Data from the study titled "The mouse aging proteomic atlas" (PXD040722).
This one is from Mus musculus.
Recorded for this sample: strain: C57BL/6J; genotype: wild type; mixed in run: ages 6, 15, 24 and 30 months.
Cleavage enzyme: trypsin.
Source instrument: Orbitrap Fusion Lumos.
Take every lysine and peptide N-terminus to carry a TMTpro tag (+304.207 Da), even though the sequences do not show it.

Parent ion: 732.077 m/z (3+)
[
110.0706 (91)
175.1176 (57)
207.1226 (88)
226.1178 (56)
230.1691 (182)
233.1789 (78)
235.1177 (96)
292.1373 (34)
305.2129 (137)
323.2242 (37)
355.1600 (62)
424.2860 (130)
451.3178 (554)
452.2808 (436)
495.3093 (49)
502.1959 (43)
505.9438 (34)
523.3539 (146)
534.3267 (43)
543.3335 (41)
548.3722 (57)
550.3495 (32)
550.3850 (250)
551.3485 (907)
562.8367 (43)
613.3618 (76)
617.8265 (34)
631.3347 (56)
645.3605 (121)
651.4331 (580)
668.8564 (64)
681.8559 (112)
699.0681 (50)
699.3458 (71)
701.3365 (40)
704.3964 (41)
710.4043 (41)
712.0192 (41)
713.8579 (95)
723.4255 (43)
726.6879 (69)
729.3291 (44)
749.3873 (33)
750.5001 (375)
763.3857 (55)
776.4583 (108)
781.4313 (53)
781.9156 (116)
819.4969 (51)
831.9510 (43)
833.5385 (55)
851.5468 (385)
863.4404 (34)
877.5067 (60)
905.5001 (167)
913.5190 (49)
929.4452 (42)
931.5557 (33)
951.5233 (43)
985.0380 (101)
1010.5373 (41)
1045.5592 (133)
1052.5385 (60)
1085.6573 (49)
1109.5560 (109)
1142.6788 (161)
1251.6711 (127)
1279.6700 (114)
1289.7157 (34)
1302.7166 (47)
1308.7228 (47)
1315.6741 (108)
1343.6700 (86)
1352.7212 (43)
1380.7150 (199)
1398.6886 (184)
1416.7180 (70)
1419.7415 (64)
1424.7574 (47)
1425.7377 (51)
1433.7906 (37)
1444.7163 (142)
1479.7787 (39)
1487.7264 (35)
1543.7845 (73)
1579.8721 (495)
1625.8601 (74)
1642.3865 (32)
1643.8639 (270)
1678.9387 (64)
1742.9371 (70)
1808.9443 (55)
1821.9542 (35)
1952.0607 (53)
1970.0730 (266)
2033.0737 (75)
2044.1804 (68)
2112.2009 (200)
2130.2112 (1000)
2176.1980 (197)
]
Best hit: FVPQEM[Oxidation]GPHTVTVK [very high]
Molecular formula: C87[13C]14H162N20[15N]4O27S
Matched intensity: 63%
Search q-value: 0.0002
Protein's organism: Mus musculus
What each peak is: 110.07 (immonium H); 207.12 (int(PH-CO)); 226.12 (int(PQ)); 235.12 (int(PH)); 292.14 (int(GPH)); 305.21 (intact tag); 355.16 (int(PQE)); 424.29 (a1); 451.32 (y1); 452.28 (b1); 502.20 (int(PQEM[Oxidation])); 523.35 (a2); 534.33 (y7-H2O^2); 543.33 (y7^2); 550.39 (y2); 551.35 (b2); 562.84 (y8-H2O^2); 613.36 (y9-CH4SO^2); 645.36 (y9^2); 651.43 (y3); 713.86 (b10-H2O^2); 750.50 (y4); 763.39 (b11-H2O^2); 776.46 (b4); 833.54 (y5-H2O); 851.55 (y5); 863.44 (b13-H2O^2); 877.51 (a5); 905.50 (b5); 1045.56 (b7-CH4SO); 1052.54 (b6); 1085.66 (y7); 1109.56 (b7); 1142.68 (y8); 1279.67 (b9-CH4SO); 1289.72 (y9); 1315.67 (a9); 1343.67 (b9); 1380.72 (b10-CH4SO); 1416.72 (a10); 1444.72 (b10); 1479.78 (b11-CH4SO); 1543.78 (b11); 1579.87 (y12-CH4SO); 1625.86 (y12-H2O); 1643.86 (y12); 1678.94 (y13-CH4SO); 1742.94 (y13)